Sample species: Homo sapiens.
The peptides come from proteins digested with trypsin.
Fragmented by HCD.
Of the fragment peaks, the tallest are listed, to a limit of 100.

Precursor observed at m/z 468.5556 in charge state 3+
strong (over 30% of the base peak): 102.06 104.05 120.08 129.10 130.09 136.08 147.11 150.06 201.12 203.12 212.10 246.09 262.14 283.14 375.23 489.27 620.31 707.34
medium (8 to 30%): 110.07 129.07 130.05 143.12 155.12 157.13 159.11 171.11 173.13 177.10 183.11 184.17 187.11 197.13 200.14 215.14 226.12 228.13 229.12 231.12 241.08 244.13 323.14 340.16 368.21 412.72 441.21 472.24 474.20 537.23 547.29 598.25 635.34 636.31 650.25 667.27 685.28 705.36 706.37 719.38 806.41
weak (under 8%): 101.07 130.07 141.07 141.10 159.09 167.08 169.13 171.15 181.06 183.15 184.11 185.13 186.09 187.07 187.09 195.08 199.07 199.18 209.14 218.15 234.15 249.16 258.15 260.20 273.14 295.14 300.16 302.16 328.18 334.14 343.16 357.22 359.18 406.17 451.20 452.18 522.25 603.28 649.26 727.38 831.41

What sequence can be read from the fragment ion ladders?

Precursor neutral mass is 1402.645 Da (m/z 468.5556, charge state 3+).

y series, C-terminal end first, starting from the mass of water plus a proton (19.018):
y1 147.11: +128.09 = K
y2 262.14: +115.03 = D
y3 375.23: +113.09 = L/I
y4 489.27: +114.04 = N
y5 620.31: +131.04 = M
y6 719.38: +99.07 = V
y7 806.41: +87.03 = S
Remainder from the last y ion to MH+: 597.24 = a stretch of undetermined residues

The b series goes from the N-terminus, and its starting value is a proton (1.007):
b2 212.10: +211.09 = tentatively N + P, order unknown
b3 283.14: +71.04 = A
b4 340.16: +57.02 = G
b6 598.25: +258.09 = perhaps E + E
b7 685.28: +87.03 = S

So far the sequence reads [gap 211.09]AG[gap 258.09]SVMNLDK, with masses in place of the unread parts. Any L could be I.

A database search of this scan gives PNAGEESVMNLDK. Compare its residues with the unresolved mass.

PN accounts for the 211.09 gap (calc. 211.096).
EE accounts for the 258.09 gap (calc. 258.085).
Peptide mass: 1402.640 Da (calculated).

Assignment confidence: 99%
Fragment annotation: Imm-E (102.06), Imm-M (104.05), y1-H2O (129.10), y1-NH3 (130.09), y1 (147.11), a2 (184.11), b2-NH3 (195.08), b2 (212.10), y2-H2O (244.13), y2 (262.14), b3 (283.14), b4-NH3 (323.14), b4 (340.16), int(NLD) (343.16), y3-H2O (357.22), int(MNL) (359.18), y3 (375.23), b5-NH3 (452.18), y4-NH3 (472.24), y4 (489.27), b6 (598.25), y5-NH3 (603.28), y5 (620.31), b7-H2O (667.27), b7 (685.28), y6 (719.38), y7 (806.41)